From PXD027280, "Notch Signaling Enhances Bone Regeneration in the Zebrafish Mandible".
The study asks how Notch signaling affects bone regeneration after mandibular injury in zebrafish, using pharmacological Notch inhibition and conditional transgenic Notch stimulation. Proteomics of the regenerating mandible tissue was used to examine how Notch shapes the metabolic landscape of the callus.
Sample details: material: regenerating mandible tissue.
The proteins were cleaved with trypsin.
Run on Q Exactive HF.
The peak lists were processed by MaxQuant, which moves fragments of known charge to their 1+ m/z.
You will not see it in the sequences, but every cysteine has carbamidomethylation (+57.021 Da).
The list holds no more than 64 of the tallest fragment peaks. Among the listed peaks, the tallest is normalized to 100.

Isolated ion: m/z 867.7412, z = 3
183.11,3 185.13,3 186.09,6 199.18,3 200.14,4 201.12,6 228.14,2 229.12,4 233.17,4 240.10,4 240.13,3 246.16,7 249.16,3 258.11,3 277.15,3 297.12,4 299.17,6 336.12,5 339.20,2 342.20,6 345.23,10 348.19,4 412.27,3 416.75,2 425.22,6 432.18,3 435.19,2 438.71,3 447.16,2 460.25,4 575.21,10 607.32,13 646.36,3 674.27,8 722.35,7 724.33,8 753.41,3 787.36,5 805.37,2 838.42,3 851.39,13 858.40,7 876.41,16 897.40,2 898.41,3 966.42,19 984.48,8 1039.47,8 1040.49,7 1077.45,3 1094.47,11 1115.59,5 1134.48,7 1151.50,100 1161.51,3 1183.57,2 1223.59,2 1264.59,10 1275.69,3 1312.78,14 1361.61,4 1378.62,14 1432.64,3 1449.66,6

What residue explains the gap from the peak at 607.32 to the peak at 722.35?
With a residue mass of 115.03, aspartate (D) matches the gap of 115.03.

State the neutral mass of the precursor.
2600.202 Da, from (m/z − 1.00728) × 3.

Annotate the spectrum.
246.16	y2 +AR
345.23	y3 +V
460.25	y4 +D
607.32	y5 +F
722.35	y6 +D
851.39	y7 +E
966.42	y8 +D
1094.47	y9 +Q
1151.50	y10 +G
1264.59	y11 +I
1378.62	y12 +N
1449.66	y13 +A
258.11	b2 +EQ
805.37	b7
876.41	b8 +A
1039.47	b9 +Y
1223.59	b11 +LA
1077.45	y9-NH3
1134.48	y10-NH3
1361.61	y12-NH3
1432.64	y13-NH3
240.10	b2-H2O
297.12	b3-H2O
575.21	b5-H2O
674.27	b6-H2O
787.36	b7-H2O
858.40	b8-H2O
185.13	internal IA
186.09	internal QG
200.14	internal NI-CO
228.14	internal NI
249.16	internal YL-CO
277.15	internal YL
299.17	internal LAN
336.12	internal GYD
348.19	internal IAY
435.19	internal GYDV

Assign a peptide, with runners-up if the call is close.
EQGYDVIAYLANIGQDEDFDVAR [secure, 99%]

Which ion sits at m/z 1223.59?
The signal at m/z 1223.59 is annotated b11: the first 11 residues (EQGYDVIAYLA), charge 1+.

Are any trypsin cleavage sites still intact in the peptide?
None.

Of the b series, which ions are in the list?
b2, b7, b8, b9 and b11.

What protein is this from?
Argininosuccinate synthase (ass1, Q66I24), residues 25 to 47.